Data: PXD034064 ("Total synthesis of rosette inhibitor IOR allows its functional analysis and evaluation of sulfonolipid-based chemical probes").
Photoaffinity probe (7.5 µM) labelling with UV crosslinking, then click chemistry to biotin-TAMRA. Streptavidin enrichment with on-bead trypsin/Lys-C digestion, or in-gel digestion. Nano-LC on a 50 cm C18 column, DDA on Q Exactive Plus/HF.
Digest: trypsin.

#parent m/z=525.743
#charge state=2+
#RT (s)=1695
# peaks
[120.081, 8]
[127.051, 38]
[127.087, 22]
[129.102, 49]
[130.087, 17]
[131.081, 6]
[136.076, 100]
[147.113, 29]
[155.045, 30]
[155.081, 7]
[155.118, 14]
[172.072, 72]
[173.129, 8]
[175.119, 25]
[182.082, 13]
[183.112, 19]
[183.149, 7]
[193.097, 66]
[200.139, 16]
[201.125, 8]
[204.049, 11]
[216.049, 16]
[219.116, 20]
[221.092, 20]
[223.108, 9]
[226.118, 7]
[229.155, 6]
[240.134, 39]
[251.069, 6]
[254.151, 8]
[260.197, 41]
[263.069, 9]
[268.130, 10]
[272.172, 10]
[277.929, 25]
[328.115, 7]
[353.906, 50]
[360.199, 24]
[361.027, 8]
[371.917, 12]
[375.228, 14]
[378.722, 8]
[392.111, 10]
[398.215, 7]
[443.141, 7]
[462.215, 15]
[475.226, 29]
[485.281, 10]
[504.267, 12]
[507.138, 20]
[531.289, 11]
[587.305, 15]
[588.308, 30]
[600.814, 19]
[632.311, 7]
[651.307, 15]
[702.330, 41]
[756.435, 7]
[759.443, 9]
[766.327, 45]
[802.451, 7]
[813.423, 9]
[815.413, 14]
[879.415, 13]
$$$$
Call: GNIDM[Oxidation]EDLK, near certain
PTMs: oxidation on M5
Monoisotopic mass: 1049.4699 Da
Explained intensity: 35%
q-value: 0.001
From protein: Glycine dehydrogenase (decarboxylating) (gcvP, A0A918PVK1)
Location: 630-638
Observed mass: 1049.471 Da
Stretches of unproven order: G1-N2
Fragment assignments: 129.102 y1-H2O, 130.087 y1-NH3, 147.113 y1, 155.045 b2-NH3, 172.072 b2, 260.197 y2, 268.130 b3-NH3, 375.228 y3, 392.111 int DM[Oxidation]E, 504.267 y4, 507.138 int DM[Oxidation]ED, 587.305 y5-CH4SO, 651.307 y5, 702.330 y6-CH4SO, 766.327 y6, 815.413 y7-CH4SO, 879.415 y7